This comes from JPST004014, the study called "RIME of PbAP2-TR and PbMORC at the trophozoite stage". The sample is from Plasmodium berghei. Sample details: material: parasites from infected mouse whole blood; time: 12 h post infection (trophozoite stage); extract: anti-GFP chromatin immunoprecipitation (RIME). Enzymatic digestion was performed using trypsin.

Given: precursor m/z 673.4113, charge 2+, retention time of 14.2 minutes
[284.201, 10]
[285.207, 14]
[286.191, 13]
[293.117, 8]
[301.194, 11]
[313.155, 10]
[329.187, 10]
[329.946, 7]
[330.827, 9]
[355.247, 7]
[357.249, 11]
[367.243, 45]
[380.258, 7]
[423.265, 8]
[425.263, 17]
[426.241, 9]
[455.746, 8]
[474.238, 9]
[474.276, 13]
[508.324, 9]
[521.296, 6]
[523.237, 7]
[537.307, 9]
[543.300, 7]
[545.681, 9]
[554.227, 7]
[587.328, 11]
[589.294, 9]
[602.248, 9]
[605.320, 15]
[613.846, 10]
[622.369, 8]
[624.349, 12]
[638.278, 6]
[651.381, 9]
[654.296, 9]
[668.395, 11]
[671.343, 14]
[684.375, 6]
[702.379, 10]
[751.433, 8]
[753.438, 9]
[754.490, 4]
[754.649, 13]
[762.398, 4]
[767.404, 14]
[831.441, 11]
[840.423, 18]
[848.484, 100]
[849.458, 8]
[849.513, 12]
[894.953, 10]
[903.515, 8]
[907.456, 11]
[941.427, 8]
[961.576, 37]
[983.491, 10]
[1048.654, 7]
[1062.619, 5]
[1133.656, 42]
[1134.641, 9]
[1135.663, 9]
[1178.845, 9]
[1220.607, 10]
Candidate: IVATLPTINYLK
Estimated confidence: 99%
Alternatives: none found
Backbone bonds with an ion: 7 of 11; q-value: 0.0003; From protein: Phosphoglycerate kinase (PGK, A0A122I5U5); Location: 40-51
Ion assignments: 848.484 y7, 1133.656 y10, 961.576 y8, 284.201 b3, 702.379 internal PTINYL, 537.307 y4, 423.265 y3, 751.433 y6, 1062.619 y9